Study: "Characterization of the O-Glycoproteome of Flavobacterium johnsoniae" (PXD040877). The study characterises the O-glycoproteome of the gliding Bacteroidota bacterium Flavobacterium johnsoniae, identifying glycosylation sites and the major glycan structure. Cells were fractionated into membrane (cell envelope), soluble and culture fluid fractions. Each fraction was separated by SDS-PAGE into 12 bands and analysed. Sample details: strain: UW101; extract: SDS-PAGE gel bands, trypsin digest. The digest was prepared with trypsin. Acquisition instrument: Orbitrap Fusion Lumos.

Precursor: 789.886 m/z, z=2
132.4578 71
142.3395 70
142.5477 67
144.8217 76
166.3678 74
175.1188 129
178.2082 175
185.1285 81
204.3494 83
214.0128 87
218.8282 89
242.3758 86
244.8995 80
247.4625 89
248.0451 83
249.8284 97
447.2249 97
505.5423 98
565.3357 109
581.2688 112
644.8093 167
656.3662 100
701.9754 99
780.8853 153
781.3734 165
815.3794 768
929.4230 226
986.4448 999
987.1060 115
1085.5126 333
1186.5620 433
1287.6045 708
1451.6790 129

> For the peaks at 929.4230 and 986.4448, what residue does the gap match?
Gap 57.0218: glycine (G), residue mass 57.0215.

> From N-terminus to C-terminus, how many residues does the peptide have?
Peptide length = 13 residues.

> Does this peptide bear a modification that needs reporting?
The answer is no.

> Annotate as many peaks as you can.
175.1188 y1+
581.2688 y4+
780.8853 precursor-H2O++
781.3734 precursor-NH3++
815.3794 y6+
929.4230 y7+
986.4448 y8+
1085.5126 y9+
1186.5620 y10+
1287.6045 y11+

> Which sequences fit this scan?
KYTTVGNPHNYER (99%)

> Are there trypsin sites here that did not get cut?
The chain stayed uncut after K1, which makes 1.